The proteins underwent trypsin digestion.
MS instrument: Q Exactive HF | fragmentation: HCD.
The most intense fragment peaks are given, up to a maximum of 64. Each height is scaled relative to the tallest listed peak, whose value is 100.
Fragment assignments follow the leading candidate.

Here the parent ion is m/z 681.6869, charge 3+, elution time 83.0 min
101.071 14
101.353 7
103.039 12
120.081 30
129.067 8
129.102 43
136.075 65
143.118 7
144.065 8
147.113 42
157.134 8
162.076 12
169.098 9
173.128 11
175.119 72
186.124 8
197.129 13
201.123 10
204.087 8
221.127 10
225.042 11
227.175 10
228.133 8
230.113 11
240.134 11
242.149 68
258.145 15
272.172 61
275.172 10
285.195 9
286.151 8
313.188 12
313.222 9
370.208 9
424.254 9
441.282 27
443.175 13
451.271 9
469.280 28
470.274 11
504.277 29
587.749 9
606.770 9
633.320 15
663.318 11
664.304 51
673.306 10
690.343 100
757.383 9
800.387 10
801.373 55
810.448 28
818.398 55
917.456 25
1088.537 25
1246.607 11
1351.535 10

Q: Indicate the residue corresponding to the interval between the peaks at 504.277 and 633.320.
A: Taking the difference yields 129.043, in agreement with glutamate (E), residue mass 129.043.

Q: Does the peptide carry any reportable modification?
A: No, nothing to report.

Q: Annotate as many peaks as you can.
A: 147.113 (y1 +K), 275.172 (y2 +Q), 504.277 (y4 +TQ), 633.320 (y5 +E), 690.343 (y6 +G), 818.398 (y7 +Q), 917.456 (y8 +V), 1088.537 (y10 +GN), 1246.607 (y12 +GT), 129.067 (b2 +GA), 242.149 (b3 +L), 313.188 (b4 +A), 370.208 (b5 +G), 469.280 (b6 +V), 129.102 (y1-H2O), 258.145 (y2-NH3), 673.306 (y6-NH3), 800.387 (y7-H2O), 801.373 (y7-NH3), 451.271 (b6-H2O), 101.071 (a2), 285.195 (a4), 441.282 (a6), 228.133 (internal VQ), 230.113 (internal TQ)

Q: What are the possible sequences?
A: GALAGVLGSAGTGNVQGETQQK (almost certain, 99%)

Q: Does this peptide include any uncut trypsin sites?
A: Missed sites: 0.